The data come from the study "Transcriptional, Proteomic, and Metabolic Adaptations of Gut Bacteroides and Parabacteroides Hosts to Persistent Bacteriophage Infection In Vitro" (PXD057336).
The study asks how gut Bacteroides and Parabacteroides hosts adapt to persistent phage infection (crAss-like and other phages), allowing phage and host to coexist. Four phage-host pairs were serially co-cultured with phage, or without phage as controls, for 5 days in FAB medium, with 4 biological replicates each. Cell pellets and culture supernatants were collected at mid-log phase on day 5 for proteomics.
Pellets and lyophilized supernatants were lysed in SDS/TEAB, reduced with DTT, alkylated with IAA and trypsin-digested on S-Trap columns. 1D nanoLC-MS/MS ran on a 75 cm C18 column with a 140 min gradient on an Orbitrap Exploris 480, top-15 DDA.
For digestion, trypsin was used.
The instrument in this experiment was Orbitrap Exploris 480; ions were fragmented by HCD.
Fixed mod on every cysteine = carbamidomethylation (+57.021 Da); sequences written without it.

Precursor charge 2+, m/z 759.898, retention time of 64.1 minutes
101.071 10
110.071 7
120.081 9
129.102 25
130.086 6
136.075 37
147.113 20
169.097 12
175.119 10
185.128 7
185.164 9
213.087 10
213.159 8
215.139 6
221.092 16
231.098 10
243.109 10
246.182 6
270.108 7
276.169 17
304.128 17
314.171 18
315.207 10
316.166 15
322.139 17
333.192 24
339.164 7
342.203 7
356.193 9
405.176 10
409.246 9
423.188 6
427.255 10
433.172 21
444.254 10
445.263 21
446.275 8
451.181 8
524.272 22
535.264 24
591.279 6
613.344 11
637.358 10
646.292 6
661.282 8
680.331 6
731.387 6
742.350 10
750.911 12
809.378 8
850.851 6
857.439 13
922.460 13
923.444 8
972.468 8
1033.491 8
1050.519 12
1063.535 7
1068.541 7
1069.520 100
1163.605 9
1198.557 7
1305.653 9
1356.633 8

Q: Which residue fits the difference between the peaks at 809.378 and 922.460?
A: Subtraction gives 113.082, which matches the residue mass of leucine or isoleucine (L/I) (113.084).

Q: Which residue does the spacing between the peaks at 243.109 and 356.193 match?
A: With a residue mass of 113.084, leucine or isoleucine (L/I) matches the gap of 113.084.

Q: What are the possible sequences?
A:
#1 QNLLQLENQYQK (confident)

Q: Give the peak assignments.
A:
m/z 147.11: y1
m/z 680.33: y5
m/z 809.38: y6
m/z 922.46: y7
m/z 1050.52: y8
m/z 1163.61: y9
m/z 243.11: b2
m/z 356.19: b3
m/z 129.10: y1-H2O
m/z 130.09: y1-NH3
m/z 1033.49: y8-NH3
m/z 339.16: b3-NH3
m/z 101.07: a1
m/z 136.08: imm Y
Probable second peptide in the scan: YGTEPDGYINYVK (2+), giving b2 221.09, y2 246.18, b3 322.14, y3 409.25, b4 451.18, y9 1068.54